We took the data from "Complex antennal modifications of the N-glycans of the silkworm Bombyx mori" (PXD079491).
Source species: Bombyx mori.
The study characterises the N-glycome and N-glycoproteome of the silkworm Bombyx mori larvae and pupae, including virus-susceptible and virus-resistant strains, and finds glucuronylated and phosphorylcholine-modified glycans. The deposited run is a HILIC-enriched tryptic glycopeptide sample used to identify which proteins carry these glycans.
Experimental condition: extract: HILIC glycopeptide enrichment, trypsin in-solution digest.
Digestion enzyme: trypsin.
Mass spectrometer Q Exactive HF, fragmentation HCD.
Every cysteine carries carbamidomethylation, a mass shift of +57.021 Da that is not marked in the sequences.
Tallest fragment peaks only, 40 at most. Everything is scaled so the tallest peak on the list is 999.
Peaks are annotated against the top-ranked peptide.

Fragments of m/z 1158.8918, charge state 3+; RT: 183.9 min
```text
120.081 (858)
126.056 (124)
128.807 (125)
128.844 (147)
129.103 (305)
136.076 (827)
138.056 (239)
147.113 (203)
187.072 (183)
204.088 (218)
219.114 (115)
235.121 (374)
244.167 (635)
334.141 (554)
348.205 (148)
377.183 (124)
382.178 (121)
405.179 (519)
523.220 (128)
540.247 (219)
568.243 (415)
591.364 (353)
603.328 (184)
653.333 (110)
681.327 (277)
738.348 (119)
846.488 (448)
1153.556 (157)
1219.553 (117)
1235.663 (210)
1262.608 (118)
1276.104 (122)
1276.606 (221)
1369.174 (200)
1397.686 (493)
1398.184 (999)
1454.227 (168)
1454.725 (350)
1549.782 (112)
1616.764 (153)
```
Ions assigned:
mz,ion
1398.184,y27++ isotope
120.081,imm(F)
136.076,imm(Y)
244.167,y2
334.141,b3
405.179,b4
1397.686,y27++
846.488,y8
568.243,b5
235.121,internal PH
591.364,y5
1454.725,y28++ isotope
129.103,y1-H2O
681.327,b6
540.247,a5
1235.663,y12
147.113,y1
1369.174,y26++
603.328,internal PSAPHI
187.072,b2
1454.227,y28++
348.205,internal PHI
377.183,a4
382.178,internal FAY
738.348,b7
219.114,internal FA
1549.782,y15
653.333,a6
Top hit: GEFAYIGPDGVTYAVTYVANEGGFQPSAPHIPK plus a sodium ion in place of a proton (+21.982 Da), site not determined, probability 0.40